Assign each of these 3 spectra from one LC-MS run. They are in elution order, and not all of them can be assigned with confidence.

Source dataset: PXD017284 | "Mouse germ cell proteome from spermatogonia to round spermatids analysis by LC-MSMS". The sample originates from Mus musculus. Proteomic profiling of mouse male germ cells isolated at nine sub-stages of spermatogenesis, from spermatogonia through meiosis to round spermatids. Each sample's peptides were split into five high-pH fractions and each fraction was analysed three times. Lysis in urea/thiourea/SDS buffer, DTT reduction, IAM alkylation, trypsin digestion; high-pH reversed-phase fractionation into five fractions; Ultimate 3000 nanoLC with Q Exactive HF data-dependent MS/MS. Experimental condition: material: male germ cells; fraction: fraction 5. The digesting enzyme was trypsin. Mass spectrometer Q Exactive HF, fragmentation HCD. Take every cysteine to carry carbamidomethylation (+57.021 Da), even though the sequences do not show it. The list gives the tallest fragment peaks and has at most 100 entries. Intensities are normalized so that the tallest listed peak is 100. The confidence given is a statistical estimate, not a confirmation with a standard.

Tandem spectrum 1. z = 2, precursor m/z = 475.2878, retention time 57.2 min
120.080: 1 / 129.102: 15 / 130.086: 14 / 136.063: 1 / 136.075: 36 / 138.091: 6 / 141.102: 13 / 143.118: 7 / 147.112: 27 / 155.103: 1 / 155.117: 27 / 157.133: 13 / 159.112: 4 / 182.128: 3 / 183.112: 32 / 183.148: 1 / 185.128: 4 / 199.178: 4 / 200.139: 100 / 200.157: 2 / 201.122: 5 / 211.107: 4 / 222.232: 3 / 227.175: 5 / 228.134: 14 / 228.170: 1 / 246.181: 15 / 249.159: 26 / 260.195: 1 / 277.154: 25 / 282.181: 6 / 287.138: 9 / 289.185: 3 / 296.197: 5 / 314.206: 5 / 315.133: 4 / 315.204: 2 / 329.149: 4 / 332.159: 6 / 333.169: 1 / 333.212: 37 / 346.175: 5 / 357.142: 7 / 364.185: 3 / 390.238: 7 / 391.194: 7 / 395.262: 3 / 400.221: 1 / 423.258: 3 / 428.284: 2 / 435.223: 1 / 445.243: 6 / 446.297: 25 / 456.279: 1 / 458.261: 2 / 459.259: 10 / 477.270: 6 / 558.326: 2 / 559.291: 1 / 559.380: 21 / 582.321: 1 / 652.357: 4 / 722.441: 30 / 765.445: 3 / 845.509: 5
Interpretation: NLYIISVK
Confidence: very likely, 95%
Alternatives: nothing close
Calculated mass: 948.5644 Da; Observed mass: 948.561 Da; Order not shown by the fragments: N1-L2
Assigned peaks:
| m/z | ion |
|---|---|
| 129.10 | y1-18 |
| 130.09 | y1-17 |
| 136.08 | Imm-Y |
| 147.11 | y1 |
| 183.11 | internal-IS-18 |
| 199.18 | internal-II-28 |
| 200.14 | a2 |
| 201.12 | internal-IS |
| 211.11 | b2-17 |
| 227.18 | internal-II |
| 228.13 | b2 |
| 228.17 | y2-18 |
| 246.18 | y2 |
| 249.16 | internal-LY-28 |
| 277.15 | internal-LY |
| 296.20 | internal-IIS-18 |
| 314.21 | internal-IIS |
| 315.20 | y3-18 |
| 333.21 | y3 |
| 390.24 | internal-LYI |
| 391.19 | b3 |
| 428.28 | y4-18 |
| 446.30 | y4 |
| 477.27 | internal-YIIS |
| 559.38 | y5 |
| 722.44 | y6 |

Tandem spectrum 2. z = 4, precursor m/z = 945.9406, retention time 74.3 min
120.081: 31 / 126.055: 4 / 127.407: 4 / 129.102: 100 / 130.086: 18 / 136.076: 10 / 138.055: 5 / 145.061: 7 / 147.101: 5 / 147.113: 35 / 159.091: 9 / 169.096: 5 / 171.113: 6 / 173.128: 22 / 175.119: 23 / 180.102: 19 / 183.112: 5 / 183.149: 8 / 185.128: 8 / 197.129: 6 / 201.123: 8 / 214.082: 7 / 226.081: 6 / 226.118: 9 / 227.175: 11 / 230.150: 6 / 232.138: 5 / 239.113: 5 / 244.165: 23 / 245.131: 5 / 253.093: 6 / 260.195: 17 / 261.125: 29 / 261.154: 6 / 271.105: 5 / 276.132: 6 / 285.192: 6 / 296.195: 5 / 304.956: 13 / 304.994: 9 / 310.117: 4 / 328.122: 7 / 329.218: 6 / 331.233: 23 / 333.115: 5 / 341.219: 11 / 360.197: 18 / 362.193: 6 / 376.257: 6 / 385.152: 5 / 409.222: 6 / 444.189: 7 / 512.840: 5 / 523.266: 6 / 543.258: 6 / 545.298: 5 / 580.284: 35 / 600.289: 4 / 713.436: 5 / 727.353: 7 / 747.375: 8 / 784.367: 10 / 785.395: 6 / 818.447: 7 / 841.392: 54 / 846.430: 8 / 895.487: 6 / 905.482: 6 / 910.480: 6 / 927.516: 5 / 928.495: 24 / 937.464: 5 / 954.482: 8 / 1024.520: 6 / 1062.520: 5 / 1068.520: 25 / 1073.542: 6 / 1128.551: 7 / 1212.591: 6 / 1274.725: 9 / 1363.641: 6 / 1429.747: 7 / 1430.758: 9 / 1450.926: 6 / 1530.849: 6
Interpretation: no reliable match
Observed mass: 3779.733 Da

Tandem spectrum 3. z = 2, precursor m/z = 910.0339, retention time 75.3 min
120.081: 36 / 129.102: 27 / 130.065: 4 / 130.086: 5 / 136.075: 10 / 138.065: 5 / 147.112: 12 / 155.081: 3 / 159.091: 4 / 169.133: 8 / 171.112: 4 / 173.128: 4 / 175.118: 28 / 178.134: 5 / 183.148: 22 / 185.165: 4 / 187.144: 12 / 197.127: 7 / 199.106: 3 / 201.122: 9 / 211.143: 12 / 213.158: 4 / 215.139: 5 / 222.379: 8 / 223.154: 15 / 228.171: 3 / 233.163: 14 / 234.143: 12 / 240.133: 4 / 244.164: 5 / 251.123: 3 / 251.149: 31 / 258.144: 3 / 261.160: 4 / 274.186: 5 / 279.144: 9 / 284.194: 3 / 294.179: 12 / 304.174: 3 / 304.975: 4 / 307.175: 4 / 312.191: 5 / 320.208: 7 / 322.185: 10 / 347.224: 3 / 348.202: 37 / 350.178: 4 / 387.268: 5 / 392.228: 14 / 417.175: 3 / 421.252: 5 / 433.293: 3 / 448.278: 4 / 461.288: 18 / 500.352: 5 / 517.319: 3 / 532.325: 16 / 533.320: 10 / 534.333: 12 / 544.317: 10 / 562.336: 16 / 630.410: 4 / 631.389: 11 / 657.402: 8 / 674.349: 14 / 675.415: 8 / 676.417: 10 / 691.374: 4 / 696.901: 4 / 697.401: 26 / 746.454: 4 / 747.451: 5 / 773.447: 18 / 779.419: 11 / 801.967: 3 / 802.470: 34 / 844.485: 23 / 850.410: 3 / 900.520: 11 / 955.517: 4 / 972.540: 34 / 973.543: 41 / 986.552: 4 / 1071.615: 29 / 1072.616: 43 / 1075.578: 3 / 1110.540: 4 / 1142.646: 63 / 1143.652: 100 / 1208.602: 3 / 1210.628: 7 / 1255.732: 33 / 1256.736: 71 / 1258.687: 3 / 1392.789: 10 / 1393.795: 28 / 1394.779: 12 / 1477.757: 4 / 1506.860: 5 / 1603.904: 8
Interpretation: none found
Observed mass: 1818.053 Da